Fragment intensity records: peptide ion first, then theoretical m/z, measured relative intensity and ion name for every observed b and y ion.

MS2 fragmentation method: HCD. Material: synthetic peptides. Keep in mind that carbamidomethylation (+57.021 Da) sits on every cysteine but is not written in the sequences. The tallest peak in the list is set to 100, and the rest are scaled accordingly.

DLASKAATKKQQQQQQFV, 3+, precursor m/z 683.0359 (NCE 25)
peak 118.086 14 = y1
peak 229.118 41 = b2
peak 265.155 90 = y2
peak 300.155 15 = b3
peak 387.187 7 = b4
peak 393.213 9 = y3
peak 507.801 6 = b10^2
peak 515.282 7 = b5
peak 521.272 4 = y4
peak 571.830 7 = b11^2
peak 586.320 10 = b6
peak 635.859 12 = b12^2
peak 645.352 5 = y10^2
peak 649.330 3 = y5
peak 657.357 7 = b7
peak 699.889 16 = b13^2
peak 731.394 3 = y12^2
peak 758.404 6 = b8
peak 763.918 22 = b14^2
peak 766.913 11 = y13^2
peak 777.389 1 = y6
peak 827.947 40 = b15^2
peak 830.960 6 = y14^2
peak 874.476 15 = y15^2
peak 886.499 2 = b9
peak 891.977 100 = b16^2
peak 909.995 19 = y16^2
peak 965.511 16 = b17^2

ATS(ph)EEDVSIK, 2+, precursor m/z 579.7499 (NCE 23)
peak 147.113 26 = y1
peak 173.092 64 = b2
peak 260.197 13 = y2
peak 340.090 10 = b3
peak 347.229 46 = y3
peak 446.297 24 = y4
peak 493.708 3 = y8^2
peak 544.231 49 = y9^2
peak 561.324 28 = y5
peak 598.176 4 = b5
peak 690.367 47 = y6
peak 713.203 9 = b6
peak 812.271 9 = b7
peak 819.409 31 = y7
peak 986.408 100 = y8

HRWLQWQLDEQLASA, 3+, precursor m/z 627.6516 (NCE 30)
peak 177.087 46 = y2
peak 248.124 5 = y3
peak 294.167 5 = b2
peak 361.198 3 = b5^2
peak 454.238 3 = b6^2
peak 480.247 3 = b3
peak 518.267 18 = b7^2
peak 574.809 16 = b8^2
peak 593.331 4 = b4
peak 632.323 36 = b9^2
peak 696.844 36 = b10^2
peak 721.389 9 = b5
peak 760.873 100 = b11^2
peak 817.415 31 = b12^2
peak 852.934 15 = b13^2
peak 896.450 2 = b14^2
peak 907.469 4 = b6
peak 1035.527 4 = b7
peak 1148.611 3 = b8
peak 1263.638 3 = b9
peak 1392.681 2 = b10

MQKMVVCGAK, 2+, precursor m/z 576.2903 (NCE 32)
peak 147.113 29 = y1
peak 218.150 4 = y2
peak 260.106 59 = b2
peak 275.171 13 = y3
peak 435.202 33 = y4
peak 446.741 32 = y8^2
peak 510.770 9 = y9^2
peak 519.242 17 = b4
peak 534.270 36 = y5
peak 618.310 10 = b5
peak 633.339 48 = y6
peak 717.379 1 = b6
peak 764.379 96 = y7
peak 877.409 2 = b7
peak 892.474 100 = y8
peak 934.431 2 = b8
peak 1005.468 5 = b9
peak 1020.533 10 = y9

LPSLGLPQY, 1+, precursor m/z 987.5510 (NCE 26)
peak 211.144 1 = b2
peak 298.176 3 = b3
peak 310.140 2 = y2
peak 407.193 100 = y3
peak 411.260 2 = b4
peak 468.282 26 = b5
peak 520.277 7 = y4
peak 577.298 3 = y5
peak 581.366 92 = b6
peak 678.419 3 = b7
peak 690.382 4 = y6
peak 777.414 2 = y7
peak 806.477 9 = b8
peak 874.467 6 = y8

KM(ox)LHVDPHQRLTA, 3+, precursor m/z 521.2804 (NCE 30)
peak 363.206 12 = y6^2
peak 370.692 4 = b6^2
peak 411.733 100 = y7^2
peak 526.281 2 = b4
peak 587.310 2 = y10^2
peak 588.346 9 = y5
peak 643.852 3 = y11^2
peak 717.370 3 = y12^2
peak 725.405 3 = y6
peak 740.376 29 = b6
peak 822.458 4 = y7

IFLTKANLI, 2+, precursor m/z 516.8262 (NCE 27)
peak 132.102 12 = y1
peak 245.186 4 = y2
peak 261.160 57 = b2
peak 374.244 4 = b3
peak 386.750 1 = y7^2
peak 394.737 1 = b7^2
peak 430.266 1 = y4
peak 451.279 3 = b8^2
peak 460.284 2 = y8^2
peak 475.292 2 = b4
peak 558.361 9 = y5
peak 659.409 34 = y6
peak 674.424 2 = b6
peak 772.493 100 = y7
peak 788.466 17 = b7
peak 901.551 10 = b8
peak 919.561 33 = y8

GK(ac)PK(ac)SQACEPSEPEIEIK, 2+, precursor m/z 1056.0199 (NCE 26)
peak 228.134 6 = b2
peak 260.197 2 = y2
peak 389.239 4 = y3
peak 495.293 5 = b4
peak 502.324 2 = y4
peak 582.325 3 = b5
peak 728.419 17 = y6
peak 781.420 2 = b7
peak 941.451 2 = b8
peak 942.456 100 = y16^2
peak 1041.546 17 = y9
peak 1070.494 6 = b9
peak 1170.589 4 = y10
peak 1330.620 6 = y11
peak 1383.621 1 = b12
peak 1401.657 7 = y12
peak 1529.715 3 = y13
peak 1616.747 8 = y14